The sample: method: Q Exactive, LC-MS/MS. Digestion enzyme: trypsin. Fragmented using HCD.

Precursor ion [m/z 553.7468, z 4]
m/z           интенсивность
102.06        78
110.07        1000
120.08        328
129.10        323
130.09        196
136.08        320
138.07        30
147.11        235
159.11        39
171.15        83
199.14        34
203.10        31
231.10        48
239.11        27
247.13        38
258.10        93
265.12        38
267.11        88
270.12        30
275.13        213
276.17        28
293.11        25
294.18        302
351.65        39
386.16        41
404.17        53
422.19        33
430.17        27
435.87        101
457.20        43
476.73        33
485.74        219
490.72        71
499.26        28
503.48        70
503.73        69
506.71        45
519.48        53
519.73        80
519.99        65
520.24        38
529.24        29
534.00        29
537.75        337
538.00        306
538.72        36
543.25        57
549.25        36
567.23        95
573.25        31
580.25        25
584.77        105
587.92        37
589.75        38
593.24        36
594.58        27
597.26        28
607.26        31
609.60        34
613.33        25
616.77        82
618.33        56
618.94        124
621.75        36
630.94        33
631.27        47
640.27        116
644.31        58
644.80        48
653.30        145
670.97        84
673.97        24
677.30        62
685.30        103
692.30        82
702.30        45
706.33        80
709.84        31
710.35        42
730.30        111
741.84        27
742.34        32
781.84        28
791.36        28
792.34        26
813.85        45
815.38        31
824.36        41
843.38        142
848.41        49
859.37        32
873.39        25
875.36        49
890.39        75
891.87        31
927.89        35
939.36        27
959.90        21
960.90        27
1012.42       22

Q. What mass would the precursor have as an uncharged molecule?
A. The expression (m/z − 1.00728) × 4 evaluates to 2210.958 Da.

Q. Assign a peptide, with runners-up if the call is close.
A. HHEYYLHM(ox)DGRGNYEFK [99%]

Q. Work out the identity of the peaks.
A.
- immonium E, 102.06
- immonium H, 110.07
- immonium F, 120.08
- y1-H2O, 129.10
- y1-NH3, 130.09
- immonium Y, 136.08
- b2++, 138.07
- y1, 147.11
- HE-CO internal, 239.11
- a2, 247.13
- EY-CO internal, 265.12
- HE internal, 267.11
- b2, 275.13
- y2-H2O, 276.17
- EY internal, 293.11
- y2, 294.18
- b3-H2O, 386.16
- b3, 404.17
- b6++, 422.19
- HEY internal, 430.17
- y11+++, 457.20
- y8++, 485.74
- b7++, 490.72
- y16++++, 519.48
- y16++++ M+1, 519.73
- y16++++ M+2, 519.99
- y16++++ M+3, 520.24
- prec-CH4SO++++, 537.75
- prec-CH4SO++++ M+1, 538.00
- y9++, 543.25
- y13+++, 549.25
- b4, 567.23
- y10-CH4SO++, 584.77
- HEYY internal, 593.24
- b14+++, 597.26
- y10++, 616.77
- b9++, 621.75
- b15+++, 640.27
- y11-CH4SO++, 653.30
- y11++, 685.30
- y16+++, 692.30
- a5, 702.30
- y12-CH4SO++, 709.84
- y12-CH4SO++ M+1, 710.35
- b5, 730.30
- y12++, 741.84
- y12++ M+1, 742.34
- b13++, 813.85
- a6, 815.38
- b6, 843.38
- b15++, 959.90